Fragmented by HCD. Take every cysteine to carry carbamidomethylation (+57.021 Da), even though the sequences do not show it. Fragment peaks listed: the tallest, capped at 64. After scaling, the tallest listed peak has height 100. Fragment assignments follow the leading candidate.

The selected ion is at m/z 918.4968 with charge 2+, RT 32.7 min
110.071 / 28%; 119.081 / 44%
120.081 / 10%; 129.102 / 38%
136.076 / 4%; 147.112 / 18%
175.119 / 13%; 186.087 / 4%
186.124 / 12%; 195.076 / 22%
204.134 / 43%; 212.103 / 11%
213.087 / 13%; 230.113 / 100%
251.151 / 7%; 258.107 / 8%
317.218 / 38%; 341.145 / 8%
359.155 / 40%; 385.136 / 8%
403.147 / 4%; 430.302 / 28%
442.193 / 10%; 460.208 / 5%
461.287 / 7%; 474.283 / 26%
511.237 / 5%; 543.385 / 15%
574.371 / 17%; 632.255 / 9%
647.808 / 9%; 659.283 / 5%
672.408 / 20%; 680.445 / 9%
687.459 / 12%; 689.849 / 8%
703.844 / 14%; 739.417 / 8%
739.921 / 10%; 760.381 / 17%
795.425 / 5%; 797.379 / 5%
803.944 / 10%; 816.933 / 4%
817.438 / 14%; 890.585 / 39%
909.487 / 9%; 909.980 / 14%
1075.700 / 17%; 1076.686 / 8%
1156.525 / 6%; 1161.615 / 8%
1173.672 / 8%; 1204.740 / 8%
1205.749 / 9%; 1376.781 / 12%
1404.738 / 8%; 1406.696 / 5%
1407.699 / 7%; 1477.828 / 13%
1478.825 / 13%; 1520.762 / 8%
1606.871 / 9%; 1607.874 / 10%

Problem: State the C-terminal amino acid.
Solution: Lysine (K)

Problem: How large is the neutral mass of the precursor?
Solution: M = (m/z − 1.00728) × 2 = 1834.979 Da.

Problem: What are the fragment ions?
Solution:
147.112  y1 +K
204.134  y2 +G
317.218  y3 +I
430.302  y4 +L
543.385  y5 +L
680.445  y6 +H
890.585  y8 +PL
1075.700  y10 +GK
1204.740  y11 +E
1376.781  y13 +GD
1477.828  y14 +T
739.417  y14^2+
1606.871  y15 +E
803.944  y15^2+
230.113  b2 +TQ
359.155  b3 +E
460.208  b4 +T
632.255  b6 +GD
1156.525  b11
1406.696  b13 +HL
703.844  b13^2+
760.381  b14^2+ +L
816.933  b15^2+ +I
129.102  y1-18
186.124  y2-18
795.425  y15-17^2+
212.103  b2-18
213.087  b2-17
341.145  b3-18
442.193  b4-18
909.487  prec-18^2+
909.980  prec-17^2+
251.151  int. LH
258.107  int. QE
403.147  int. ETGD
461.287  int. PLHL
574.371  int. PLHLL
687.459  int. PLHLLI
110.071  Imm-H
739.921  y14^2+ M+1
1205.749  y11 M+1
1407.699  b13 M+1
1478.825  y14 M+1
1607.874  y15 M+1

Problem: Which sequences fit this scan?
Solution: TQETGDEGKPLHLLIGK (firm, 99%)

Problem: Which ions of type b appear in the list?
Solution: b2, b3, b4, b6, b11, b13, b14 and b15.

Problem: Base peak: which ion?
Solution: The peak at m/z 230.113 comes from b2, that is, the first 2 residues (TQ), charge 1+.